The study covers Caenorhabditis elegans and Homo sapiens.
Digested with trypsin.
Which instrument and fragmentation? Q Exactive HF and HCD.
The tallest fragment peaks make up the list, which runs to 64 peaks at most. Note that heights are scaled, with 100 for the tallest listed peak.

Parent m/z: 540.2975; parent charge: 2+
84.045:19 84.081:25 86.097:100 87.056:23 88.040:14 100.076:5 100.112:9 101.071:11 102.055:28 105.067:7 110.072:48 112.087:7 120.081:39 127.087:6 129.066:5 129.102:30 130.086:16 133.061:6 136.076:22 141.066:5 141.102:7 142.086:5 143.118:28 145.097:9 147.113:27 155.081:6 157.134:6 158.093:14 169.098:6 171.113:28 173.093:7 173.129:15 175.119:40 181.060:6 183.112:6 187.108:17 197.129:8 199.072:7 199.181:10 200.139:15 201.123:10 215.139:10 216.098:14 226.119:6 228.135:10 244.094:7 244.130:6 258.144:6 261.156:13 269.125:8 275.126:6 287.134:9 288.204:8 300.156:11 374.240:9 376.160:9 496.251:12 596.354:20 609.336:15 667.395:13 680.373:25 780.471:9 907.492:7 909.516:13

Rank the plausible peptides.
ATNLAISYAR
ID confidence: secure

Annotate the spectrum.
y1 175.12
y4 496.25
y5 609.34
y6 680.37
y8 907.49
b2 173.09
b3 287.13
y1-NH3 158.09
b2-H2O 155.08
b3-H2O 269.13
a2 145.10
imm. L/I 86.10
imm. N 87.06
imm. R-NH3 112.09
imm. Y 136.08

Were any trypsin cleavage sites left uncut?
Count: 0.

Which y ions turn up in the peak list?
y1, y4, y5, y6 and y8.

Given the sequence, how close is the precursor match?
Since the calculated m/z is 540.2958, the error works out to +3.1 ppm.